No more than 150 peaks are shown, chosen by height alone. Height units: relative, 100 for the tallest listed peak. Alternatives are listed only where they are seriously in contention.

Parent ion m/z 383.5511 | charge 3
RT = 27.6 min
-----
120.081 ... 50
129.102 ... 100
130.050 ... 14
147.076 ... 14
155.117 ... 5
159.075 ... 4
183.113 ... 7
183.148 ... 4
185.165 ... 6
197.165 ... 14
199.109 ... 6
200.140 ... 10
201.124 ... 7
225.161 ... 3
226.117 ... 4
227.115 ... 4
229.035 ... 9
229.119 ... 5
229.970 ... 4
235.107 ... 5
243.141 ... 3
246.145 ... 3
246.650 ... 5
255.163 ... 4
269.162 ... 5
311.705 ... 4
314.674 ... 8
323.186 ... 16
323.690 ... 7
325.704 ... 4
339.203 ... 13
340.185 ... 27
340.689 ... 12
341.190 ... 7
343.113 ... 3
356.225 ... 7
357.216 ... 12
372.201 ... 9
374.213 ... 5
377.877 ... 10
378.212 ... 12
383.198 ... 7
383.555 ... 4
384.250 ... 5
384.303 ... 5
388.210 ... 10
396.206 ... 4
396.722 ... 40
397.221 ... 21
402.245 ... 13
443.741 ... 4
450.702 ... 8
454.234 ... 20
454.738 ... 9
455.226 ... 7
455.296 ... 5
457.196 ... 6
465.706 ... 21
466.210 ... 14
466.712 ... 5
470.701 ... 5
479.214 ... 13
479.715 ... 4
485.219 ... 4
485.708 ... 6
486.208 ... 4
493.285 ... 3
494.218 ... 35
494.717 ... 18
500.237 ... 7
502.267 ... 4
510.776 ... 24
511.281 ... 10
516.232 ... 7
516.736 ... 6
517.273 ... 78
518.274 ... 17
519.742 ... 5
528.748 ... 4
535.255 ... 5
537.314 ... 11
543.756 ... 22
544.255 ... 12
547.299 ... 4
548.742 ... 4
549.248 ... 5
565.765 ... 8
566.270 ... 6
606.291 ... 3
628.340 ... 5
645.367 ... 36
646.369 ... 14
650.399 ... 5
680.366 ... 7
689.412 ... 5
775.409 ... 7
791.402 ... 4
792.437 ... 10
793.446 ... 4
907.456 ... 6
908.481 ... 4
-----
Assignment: KLDFKDRVQ [0.99]
Calculated monoisotopic mass: 1147.6350 Da
Share of listed intensity explained: 49%
Backbone bonds with an ion: 8 of 8
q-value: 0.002
Protein: Microtubule-associated protein tau (MAPT, P10636)
Location: 660-668
Observed mass: 1147.631 Da
Interpreted peaks: y1 at 147.076; y2 at 246.145; y3 at 402.245; y4 at 517.273; y5 at 645.367; y5^2 at 323.186; y6 at 792.437; y6^2 at 396.722; y7 at 907.456; y7^2 at 454.234; y8^2 at 510.776; b3 at 357.216; y1-NH3 at 130.050; y2-NH3 at 229.119; y5-NH3 at 628.340; y5-NH3^2 at 314.674; y6-NH3 at 775.409; y6-NH3^2 at 388.210; y8-NH3^2 at 502.267; b2-NH3 at 225.161; b3-H2O at 339.203; b3-NH3 at 340.185; b7-NH3^2 at 443.741; precursor-NH3^3 at 377.877; precursor^3 at 383.555; internal FKDR at 547.299; immonium F at 120.081; y5^2 M+1 at 323.690; b3-NH3 M+1 at 341.190; precursor-NH3^3 M+1 at 378.212; y6^2 M+1 at 397.221; y7^2 M+1 at 454.738; y8^2 M+1 at 511.281; y4 M+1 at 518.274; y5 M+1 at 646.369; y6 M+1 at 793.446

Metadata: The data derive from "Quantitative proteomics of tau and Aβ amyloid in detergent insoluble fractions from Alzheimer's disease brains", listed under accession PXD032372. The sample was prepared from Homo sapiens. Peptides were produced with Lys-N as the protease. The instrument in this experiment was Orbitrap Eclipse; ions were fragmented by HCD.